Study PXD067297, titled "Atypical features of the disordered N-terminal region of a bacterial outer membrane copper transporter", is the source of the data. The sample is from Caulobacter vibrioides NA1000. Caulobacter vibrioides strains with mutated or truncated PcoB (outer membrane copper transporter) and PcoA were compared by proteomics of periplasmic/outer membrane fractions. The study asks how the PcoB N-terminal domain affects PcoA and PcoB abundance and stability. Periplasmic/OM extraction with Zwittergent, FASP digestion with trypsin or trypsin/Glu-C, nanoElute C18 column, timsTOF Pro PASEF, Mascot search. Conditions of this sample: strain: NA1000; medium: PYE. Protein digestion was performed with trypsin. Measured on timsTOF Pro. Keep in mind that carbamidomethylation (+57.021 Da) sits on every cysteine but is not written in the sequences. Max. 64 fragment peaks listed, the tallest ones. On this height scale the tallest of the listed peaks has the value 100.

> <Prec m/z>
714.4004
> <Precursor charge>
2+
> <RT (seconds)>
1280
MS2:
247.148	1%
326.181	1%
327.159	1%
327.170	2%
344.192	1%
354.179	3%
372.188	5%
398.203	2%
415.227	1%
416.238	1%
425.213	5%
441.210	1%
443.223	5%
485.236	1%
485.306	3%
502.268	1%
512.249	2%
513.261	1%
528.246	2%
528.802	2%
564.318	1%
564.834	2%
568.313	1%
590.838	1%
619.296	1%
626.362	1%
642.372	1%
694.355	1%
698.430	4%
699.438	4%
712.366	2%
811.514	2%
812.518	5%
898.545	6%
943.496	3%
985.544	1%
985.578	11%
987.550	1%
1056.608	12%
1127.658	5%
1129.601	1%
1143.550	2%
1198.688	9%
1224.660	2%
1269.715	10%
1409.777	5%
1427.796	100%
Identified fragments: y5 at 485.306; y7 +GR at 698.430; y8 +L at 811.514; y9 +S at 898.545; y10 +S at 985.578; y11 +A at 1056.608; y11++ at 528.802; y12 +A at 1127.658; y13 +A at 1198.688; y14 +A at 1269.715; b5 at 372.188; b6 +A at 443.223; b11 at 943.496; b14 +PLA at 1224.660; y13-H2O++ at 590.838; y14-H2O++ at 626.362; b5-H2O at 354.179; b6-H2O at 425.213; b7-H2O at 512.249; b9-H2O at 712.366; b13-H2O++ at 568.313; a5 at 344.192; a6 at 415.227; precursor at 1427.796
Proposed sequence: GTAAAASSLGRPLAGK (high, 99%)
Modified residues: none
Molecular formula: C60H106N20O20
Bond coverage: 10 of 15
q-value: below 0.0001
Source protein: Penicillin-binding protein 1A (pbpY, A0A0H3C958)
Position in protein: 643-658
Taxon: Caulobacter vibrioides